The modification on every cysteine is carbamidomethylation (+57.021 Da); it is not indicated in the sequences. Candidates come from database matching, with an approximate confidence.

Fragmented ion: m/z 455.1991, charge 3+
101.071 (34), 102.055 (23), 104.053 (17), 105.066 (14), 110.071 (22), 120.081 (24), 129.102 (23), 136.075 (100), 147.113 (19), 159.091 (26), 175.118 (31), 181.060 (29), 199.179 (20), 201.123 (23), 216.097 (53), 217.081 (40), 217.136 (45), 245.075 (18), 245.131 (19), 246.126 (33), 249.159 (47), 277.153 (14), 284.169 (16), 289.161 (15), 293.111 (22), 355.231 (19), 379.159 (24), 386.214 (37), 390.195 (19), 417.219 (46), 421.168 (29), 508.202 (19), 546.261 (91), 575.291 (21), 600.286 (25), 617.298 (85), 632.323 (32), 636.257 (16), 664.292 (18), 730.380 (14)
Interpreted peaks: y_1 +K = 147.113 | y_2 +H = 284.169 | y_4 +YQ = 575.291 | b_2 +DE = 245.075 | y_1-18 = 129.102 | a_2 = 217.081 | imm. Q = 101.071 | imm. E = 102.055 | imm. H = 110.071 | imm. Y = 136.075 | imm. W = 159.091
ID: DEETGAWYQHK
Confidence: 90%
Theoretical neutral mass: 1362.5840 Da
Precursor mass error: -6.3 ppm
Intensity explained: 28%
Backbone bonds with an ion: 4 of 10
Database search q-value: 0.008
Neutral mass: 1362.575 Da

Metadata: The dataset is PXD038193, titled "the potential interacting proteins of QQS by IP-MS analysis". The origin of the sample is Arabidopsis thaliana. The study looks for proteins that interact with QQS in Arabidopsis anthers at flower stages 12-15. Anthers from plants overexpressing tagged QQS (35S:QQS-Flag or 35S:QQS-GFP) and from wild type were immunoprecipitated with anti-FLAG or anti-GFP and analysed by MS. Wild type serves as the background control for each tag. Proteins were digested with trypsin. Fragmentation was carried out by HCD, with LTQ as the instrument.